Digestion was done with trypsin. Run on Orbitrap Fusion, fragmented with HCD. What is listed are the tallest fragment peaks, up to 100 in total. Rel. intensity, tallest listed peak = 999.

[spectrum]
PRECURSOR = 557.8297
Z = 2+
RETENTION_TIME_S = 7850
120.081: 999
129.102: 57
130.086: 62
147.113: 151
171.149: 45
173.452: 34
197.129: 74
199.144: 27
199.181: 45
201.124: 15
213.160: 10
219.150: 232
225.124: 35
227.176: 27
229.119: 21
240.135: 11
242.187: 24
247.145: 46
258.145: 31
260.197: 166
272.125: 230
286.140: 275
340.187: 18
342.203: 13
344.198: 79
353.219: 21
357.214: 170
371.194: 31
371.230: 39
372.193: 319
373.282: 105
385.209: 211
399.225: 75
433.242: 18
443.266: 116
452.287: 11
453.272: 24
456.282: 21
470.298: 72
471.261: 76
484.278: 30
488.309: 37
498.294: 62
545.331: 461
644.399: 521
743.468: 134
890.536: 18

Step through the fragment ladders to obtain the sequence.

The precursor's neutral mass is 1113.645 Da, given m/z 557.8297 and charge 2+.

y series, C-terminal residue first, counted from water plus a proton (19.018):
y1 147.113: +128.095 = K
y2 260.197: +113.084 = L/I
y3 373.282: +113.085 = L/I
y4 488.309: +115.027 = D
y5 545.331: +57.022 = G
y6 644.399: +99.068 = V
y7 743.468: +99.069 = V
y8 890.536: +147.068 = F
MH+ minus the last y ion: 224.12 = a gap of unknown composition

b ions in order from the N-terminus, measured from a proton (1.007):
b ion 225.124: +224.117 = a gap of unknown composition
b ion 372.193: +147.069 = F
b ion 471.261: +99.068 = V

The steps fix <224.117>FVVGDLLK, where a mass stands for residues that they leave open. L stands for leucine or isoleucine, which have the same mass.

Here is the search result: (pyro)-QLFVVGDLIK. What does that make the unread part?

(pyro)-QL weighs 224.116, for the gap of 224.117.
Its calculated mass is 1113.643 Da, and the precursor gives 1113.645.

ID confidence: high, 99%
Annotation:
y(1) +K	147.113
y(2) +I	260.197
y(3) +L	373.282
y(4) +D	488.309
y(5) +G	545.331
y(6) +V	644.399
y(7) +V	743.468
y(8) +F	890.536
b(2) +(pyro)-QL	225.124
b(3) +F	372.193
b(4) +V	471.261
y(1)-18	129.102
y(1)-17	130.086
y(2)-18	242.187
y(4)-18	470.298
a(2)	197.129
a(3)	344.198
a(4)	443.266
internal VV-28	171.149
internal VV	199.144
internal LI-28	199.181
internal DL-28	201.124
internal FV-28	219.150
internal LI	227.176
internal DL	229.119
internal FV	247.145
internal VGD	272.125
internal GDL	286.140
internal DLI	342.203
internal VVGD	371.194
internal VGDL	385.209
internal GDLI	399.225
imm F	120.081